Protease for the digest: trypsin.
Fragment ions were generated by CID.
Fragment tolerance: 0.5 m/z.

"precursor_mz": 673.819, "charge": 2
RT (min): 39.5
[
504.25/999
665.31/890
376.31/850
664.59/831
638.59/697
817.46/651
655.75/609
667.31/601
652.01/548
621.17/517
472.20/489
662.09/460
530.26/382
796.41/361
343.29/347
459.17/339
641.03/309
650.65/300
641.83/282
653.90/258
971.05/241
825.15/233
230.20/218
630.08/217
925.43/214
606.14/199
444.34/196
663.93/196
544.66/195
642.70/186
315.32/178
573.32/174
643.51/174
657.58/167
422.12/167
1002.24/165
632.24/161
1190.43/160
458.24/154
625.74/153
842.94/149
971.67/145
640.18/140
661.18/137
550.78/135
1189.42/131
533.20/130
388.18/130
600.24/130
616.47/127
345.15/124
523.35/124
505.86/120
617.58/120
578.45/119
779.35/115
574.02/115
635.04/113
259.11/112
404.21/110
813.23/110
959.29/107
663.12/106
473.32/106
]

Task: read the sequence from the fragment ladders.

Taking the precursor at m/z 673.819 with its charge of 2+, we get a neutral mass of 1345.623 Da.

The y series goes from the C-terminus, and its starting value is water plus a proton (19.018):
y1 376.31: +357.29 = K(+229.16)
y2 504.25: +127.94 = Q
y3 667.31: +163.06 = Y
y4 796.41: +129.10 = E
y5 925.43: +129.02 = E
Mass difference, last y ion to MH+: 421.20 = a stretch of undetermined residues

b-ion series, N-terminus onward, starting at 1.007 (a proton):
b2 259.11: +258.10 = a gap consistent with E + E
b3 422.12: +163.01 = Y

Sequence with mass gaps: <258.10>YEEYQK[TMT6plex].

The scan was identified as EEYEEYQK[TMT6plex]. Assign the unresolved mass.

EE weighs 258.085, for the gap of 258.10.
Its calculated mass is 1345.624 Da, and the precursor gives 1345.623.

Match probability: 99%
Interpreted peaks:
| m/z | ion |
|---|---|
| 376.31 | y1+ |
| 504.25 | y2+ |
| 667.31 | y3+ |
| 796.41 | y4+ |
| 925.43 | y5+ |
| 259.11 | b2+ |
| 422.12 | b3+ |
| 779.35 | y4-NH3+ |
| 533.20 | b4-H2O+ |
| 825.15 | b6-H2O+ |
| 664.59 | precursor-H2O++ |